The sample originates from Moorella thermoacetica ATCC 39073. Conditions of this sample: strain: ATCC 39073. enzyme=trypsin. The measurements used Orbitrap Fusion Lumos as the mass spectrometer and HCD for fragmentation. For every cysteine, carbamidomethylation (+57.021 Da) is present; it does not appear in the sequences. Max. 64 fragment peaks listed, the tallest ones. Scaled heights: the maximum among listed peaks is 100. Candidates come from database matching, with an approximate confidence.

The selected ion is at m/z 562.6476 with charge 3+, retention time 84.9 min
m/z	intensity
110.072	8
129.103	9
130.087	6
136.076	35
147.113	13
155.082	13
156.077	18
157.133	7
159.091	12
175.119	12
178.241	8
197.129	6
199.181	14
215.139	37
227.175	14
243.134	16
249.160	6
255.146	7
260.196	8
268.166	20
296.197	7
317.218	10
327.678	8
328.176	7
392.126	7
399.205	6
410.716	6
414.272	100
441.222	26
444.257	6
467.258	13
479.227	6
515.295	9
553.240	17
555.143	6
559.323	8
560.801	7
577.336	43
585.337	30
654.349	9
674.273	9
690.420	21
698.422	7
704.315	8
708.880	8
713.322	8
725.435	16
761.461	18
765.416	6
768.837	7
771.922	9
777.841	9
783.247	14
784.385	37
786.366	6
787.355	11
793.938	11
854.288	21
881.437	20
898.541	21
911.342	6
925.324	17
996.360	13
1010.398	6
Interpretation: VGIVLEAGAIPIAPATR plus a calcium ion in place of two protons (+37.947 Da), site not determined
Assignment confidence: possible, 40%
Next best: something unlisted - possible, 60%
Observed mass: 1684.921 Da
Labelled peaks:
110.072	8	?
129.103	9	a2
130.087	6	?
136.076	35	?
147.113	13	?
155.082	13	?
156.077	18	?
157.133	7	?
159.091	12	?
175.119	12	y1
178.241	8	?
197.129	6	?
199.181	14	?
215.139	37	?
227.175	14	?
243.134	16	?
249.160	6	?
255.146	7	?
260.196	8	?
268.166	20	?
296.197	7	?
317.218	10	?
327.678	8	?
328.176	7	?
392.126	7	?
399.205	6	?
410.716	6	?
414.272	100	?
441.222	26	?
444.257	6	y4
467.258	13	?
479.227	6	?
515.295	9	y5
553.240	17	?
555.143	6	?
559.323	8	?
560.801	7	?
577.336	43	?
585.337	30	?
654.349	9	?
674.273	9	?
690.420	21	?
698.422	7	?
704.315	8	?
708.880	8	y14++
713.322	8	?
725.435	16	y7
761.461	18	?
765.416	6	y15++
768.837	7	?
771.922	9	?
777.841	9	?
783.247	14	?
784.385	37	?
786.366	6	?
787.355	11	?
793.938	11	y16++
854.288	21	?
881.437	20	?
898.541	21	?
911.342	6	?
925.324	17	?
996.360	13	?
1010.398	6	?